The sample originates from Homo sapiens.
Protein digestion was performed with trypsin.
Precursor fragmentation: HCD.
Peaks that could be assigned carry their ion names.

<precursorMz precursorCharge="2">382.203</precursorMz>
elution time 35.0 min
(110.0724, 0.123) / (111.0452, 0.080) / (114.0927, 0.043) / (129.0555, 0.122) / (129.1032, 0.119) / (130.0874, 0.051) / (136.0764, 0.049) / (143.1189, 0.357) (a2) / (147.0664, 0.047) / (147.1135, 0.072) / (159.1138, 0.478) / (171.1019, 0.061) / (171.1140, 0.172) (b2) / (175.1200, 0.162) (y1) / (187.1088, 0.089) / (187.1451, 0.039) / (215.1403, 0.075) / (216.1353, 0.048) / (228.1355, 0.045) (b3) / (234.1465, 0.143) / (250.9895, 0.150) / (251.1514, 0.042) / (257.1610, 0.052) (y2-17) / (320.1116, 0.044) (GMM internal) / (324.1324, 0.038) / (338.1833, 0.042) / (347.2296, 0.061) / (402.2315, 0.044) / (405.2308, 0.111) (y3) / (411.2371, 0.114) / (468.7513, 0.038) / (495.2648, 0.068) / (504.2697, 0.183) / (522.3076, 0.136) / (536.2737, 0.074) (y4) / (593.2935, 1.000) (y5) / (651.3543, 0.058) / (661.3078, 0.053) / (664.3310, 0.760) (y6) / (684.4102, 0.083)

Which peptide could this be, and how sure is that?
VAGMMVR, probability 98%

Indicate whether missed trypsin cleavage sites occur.
No missed sites.

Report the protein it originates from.
Endoribonuclease Dicer (DICER1, Q9UPY3), residues 321 to 327.

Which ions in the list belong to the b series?
b2 and b3.